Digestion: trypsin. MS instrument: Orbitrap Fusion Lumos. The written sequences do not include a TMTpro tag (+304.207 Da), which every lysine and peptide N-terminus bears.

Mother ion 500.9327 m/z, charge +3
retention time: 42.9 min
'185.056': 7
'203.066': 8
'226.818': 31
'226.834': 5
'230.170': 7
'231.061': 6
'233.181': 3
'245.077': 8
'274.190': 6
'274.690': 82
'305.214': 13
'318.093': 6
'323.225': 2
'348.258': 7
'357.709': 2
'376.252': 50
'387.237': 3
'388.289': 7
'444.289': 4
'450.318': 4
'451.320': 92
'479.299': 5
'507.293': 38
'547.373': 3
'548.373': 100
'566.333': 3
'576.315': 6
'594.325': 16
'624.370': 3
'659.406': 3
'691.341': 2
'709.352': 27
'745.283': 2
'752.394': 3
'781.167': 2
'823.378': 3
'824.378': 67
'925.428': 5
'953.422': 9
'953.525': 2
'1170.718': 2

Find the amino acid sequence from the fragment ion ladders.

The precursor, m/z 500.9327 with charge state 3+, has neutral mass 1499.776 Da.

The b series goes from the N-terminus, and its starting value is a proton (1.007):
b1 376.252: +375.245 = A with the terminal +304.21
b2 507.293: +131.041 = M
b3 594.325: +87.032 = S
b4 709.352: +115.027 = D
b5 824.378: +115.026 = D
b6 953.422: +129.044 = E
From: last b ion; to: whole peptide (MH+ - H2O); difference: 529.35 = a gap, perhaps K(+304.21) + P

Result: AMSDDE[gap 529.35], incomplete where a mass is shown.

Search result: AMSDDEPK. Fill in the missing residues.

PK(tmtpro) accounts for the 529.35 gap (calc. 529.355).
The peptide's calculated mass is 1499.779 Da.

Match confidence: confident
Fragment annotation:
  451.32 y_1
  548.37 y_2
  274.69 y_2(2+)
  376.25 b_1
  507.29 b_2
  594.33 b_3
  709.35 b_4
  824.38 b_5
  953.42 b_6
  659.41 y_3-H2O
  576.32 b_3-H2O
  691.34 b_4-H2O
  348.26 a_1
  479.30 a_2
  566.33 a_3
  925.43 a_6
  185.06 int(SD-H2O)
  203.07 int(SD)
  231.06 int(DD)
  245.08 int(DE)
  318.09 int(SDD)
  305.21 tag ion